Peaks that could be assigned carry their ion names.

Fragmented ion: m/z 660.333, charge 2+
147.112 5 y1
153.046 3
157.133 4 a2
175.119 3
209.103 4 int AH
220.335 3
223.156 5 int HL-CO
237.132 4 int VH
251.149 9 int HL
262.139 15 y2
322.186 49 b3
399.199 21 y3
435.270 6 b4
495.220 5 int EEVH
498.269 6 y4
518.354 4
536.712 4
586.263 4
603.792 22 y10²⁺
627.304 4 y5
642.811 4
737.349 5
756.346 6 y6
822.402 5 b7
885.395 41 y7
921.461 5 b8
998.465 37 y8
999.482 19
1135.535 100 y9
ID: LAHLEEEVHDK
Estimated confidence: 99%
Other contenders: none
Molecular formula: C57H90N16O20 | Matched intensity: 88% | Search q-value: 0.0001 | From protein: Serine/threonine-protein kinase/endoribonuclease IRE2 (ERN2, Q76MJ5) | Location: 741-751 | Specificity: one end was not made by the enzyme

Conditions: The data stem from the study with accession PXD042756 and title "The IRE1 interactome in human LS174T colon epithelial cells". Sample origin: Homo sapiens. Recorded for this sample: strain: LS174T; material: colon epithelial cell line. Digestion protease: trypsin. Data acquired on Q Exactive. The peak lists were processed by MaxQuant, which moves fragments of known charge to their 1+ m/z.